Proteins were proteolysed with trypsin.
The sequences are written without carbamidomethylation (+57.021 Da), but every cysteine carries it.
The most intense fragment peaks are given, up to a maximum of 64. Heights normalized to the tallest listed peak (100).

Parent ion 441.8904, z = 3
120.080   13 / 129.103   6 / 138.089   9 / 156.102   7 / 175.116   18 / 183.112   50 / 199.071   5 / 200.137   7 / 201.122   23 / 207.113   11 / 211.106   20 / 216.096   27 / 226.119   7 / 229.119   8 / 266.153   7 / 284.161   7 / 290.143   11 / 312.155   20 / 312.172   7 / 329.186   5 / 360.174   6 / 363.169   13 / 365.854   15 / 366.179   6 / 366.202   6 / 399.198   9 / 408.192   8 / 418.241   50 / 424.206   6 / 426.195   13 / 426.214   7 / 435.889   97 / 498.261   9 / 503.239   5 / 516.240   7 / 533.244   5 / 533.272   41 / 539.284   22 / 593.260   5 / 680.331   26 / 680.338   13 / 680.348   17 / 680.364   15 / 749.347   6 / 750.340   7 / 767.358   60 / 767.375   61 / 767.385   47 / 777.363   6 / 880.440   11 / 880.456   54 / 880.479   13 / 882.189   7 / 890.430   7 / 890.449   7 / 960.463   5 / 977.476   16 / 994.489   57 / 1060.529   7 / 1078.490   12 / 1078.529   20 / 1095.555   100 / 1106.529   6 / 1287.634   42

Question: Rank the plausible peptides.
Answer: EVTNLSFDKDR
Posterior probability: 99%

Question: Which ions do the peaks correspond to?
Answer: 175.116: y1 | 290.143: y2 | 418.241: y3 | 533.272: y4 | 680.338: y5 | 767.375: y6 | 880.456: y7 | 994.489: y8 | 1095.555: y9 | 365.854: y9(3+) | 229.119: b2 | 516.240: y4-NH3 | 749.347: y6-H2O | 750.340: y6-NH3 | 977.476: y8-NH3 | 1078.529: y9-NH3 | 211.106: b2-H2O | 312.155: b3-H2O | 426.195: b4-H2O | 539.284: b5-H2O | 201.122: a2 | 435.889: precursor-H2O(3+) | 216.096: internal-TN | 120.080: imm. F